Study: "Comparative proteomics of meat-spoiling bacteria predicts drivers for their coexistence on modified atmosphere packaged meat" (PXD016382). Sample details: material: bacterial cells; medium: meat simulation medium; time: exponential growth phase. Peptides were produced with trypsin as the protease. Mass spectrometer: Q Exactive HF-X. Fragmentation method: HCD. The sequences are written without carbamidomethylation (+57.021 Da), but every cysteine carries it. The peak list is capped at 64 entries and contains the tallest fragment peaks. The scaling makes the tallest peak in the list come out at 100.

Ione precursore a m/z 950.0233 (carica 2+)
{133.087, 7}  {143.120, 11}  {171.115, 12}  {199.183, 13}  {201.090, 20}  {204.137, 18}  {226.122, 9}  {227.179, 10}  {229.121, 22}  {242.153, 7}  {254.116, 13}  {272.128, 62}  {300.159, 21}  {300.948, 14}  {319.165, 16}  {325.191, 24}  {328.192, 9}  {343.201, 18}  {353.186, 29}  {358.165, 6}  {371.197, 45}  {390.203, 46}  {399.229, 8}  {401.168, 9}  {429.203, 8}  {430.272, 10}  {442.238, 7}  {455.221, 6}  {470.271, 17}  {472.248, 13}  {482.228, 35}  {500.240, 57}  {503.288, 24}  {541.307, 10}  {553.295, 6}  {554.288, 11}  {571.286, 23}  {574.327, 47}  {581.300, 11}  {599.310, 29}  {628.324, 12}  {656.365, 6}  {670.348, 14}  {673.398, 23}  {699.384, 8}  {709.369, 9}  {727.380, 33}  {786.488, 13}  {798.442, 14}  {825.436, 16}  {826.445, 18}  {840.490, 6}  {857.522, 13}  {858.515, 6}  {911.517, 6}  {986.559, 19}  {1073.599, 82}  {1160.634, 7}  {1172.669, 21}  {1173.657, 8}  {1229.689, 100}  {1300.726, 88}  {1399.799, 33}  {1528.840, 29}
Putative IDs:
1. EAAVEVAGVSEALVAIADGK, 99%
Elemental formula: C82H139N21O30
Theoretical neutral mass: 1897.9997 Da
Intensity explained: 78%
Neutral mass: 1898.032 Da
Annotated peaks: int(AV-CO) 143.120, int(AV) 171.115, b2 201.090, y2 204.137, int(VE) 229.121, int(AAV) 242.153, b3-H2O 254.116, b3 272.128, int(AVE) 300.159, y3 319.165, int(VEV) 328.192, a4 343.201, b4-H2O 353.186, b4 371.197, y4 390.203, int(AVEV) 399.229, a5 472.248, b5-H2O 482.228, b5 500.240, y5 503.288, y6 574.327, b6-H2O 581.300, b6 599.310, y7-NH3 656.365, b7 670.348, y7 673.398, y8 786.488, a9 798.442, b9 826.445, y9-NH3 840.490, y9 857.522, y10 986.559, y11 1073.599, y12 1172.669, y13 1229.689, y14 1300.726, y15 1399.799, y16 1528.840